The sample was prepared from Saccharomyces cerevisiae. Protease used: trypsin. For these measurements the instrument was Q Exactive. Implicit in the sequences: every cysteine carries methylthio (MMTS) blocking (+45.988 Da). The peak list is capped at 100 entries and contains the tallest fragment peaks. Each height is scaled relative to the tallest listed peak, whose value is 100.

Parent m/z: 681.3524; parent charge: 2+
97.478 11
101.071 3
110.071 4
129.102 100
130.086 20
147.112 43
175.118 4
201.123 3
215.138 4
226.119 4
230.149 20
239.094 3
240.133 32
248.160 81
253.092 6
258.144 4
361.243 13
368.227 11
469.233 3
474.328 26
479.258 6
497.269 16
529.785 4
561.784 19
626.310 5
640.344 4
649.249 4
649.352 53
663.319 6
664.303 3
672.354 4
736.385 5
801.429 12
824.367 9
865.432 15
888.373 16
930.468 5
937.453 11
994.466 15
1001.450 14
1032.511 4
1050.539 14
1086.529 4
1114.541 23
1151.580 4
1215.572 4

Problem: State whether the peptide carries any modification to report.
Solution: Yes, the peptide bears cyclisation to pyroglutamate on the N-terminus and oxidation on M6.

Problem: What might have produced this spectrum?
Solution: (pyro)-QKKEEM(ox)DLITK
Reliability: very strong, 99%

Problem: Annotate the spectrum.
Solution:
147.112 y1
248.160 y2
361.243 y3
474.328 y4
736.385 y6
865.432 y7
994.466 y8
561.784 y9++
240.133 b2
368.227 b3
497.269 b4
626.310 b5
888.373 b7
1001.450 b8
1114.541 b9
1215.572 b10
129.102 y1-H2O
130.086 y1-NH3
230.149 y2-H2O
801.429 y7-CH4SO
930.468 y8-CH4SO
529.785 y9-CH4SO++
479.258 b4-H2O
937.453 b8-CH4SO
1050.539 b9-CH4SO
649.352 parent-CH4SO++
672.354 parent-H2O++
215.138 internal-IT
258.144 internal-KE
101.071 immonium Q

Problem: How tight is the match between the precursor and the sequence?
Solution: Calculated m/z 681.3527 implies an error of -0.4 ppm.